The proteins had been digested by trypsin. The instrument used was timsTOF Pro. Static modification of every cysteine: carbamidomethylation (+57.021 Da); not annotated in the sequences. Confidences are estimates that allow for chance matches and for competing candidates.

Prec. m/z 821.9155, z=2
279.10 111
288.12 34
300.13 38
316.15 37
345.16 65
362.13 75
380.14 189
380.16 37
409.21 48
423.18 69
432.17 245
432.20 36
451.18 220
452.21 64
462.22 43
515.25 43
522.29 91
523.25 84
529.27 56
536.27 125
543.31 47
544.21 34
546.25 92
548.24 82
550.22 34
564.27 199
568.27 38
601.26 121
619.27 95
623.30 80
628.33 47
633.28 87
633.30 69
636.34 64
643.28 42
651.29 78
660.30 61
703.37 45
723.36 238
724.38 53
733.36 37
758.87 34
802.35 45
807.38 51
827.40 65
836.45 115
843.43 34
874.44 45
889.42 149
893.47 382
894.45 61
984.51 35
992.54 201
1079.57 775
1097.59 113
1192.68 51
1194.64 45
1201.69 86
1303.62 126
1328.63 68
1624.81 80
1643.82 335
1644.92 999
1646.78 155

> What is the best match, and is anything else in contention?
YDTAISVGISNIFDK, probability 0.99

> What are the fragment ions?
279.10,b2
362.13,b3-H2O
380.14,b3
409.21,y3
423.18,a4
451.18,b4
522.29,y4
536.27,a5
546.25,b5-H2O
564.27,b5
623.30,a6
633.28,b6-H2O
636.34,y5
651.29,b6
723.36,y6
807.38,b8
836.45,y7
893.47,y8
992.54,y9
1079.57,y10
1192.68,y11

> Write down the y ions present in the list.
y3, y4, y5, y6, y7, y8, y9, y10 and y11.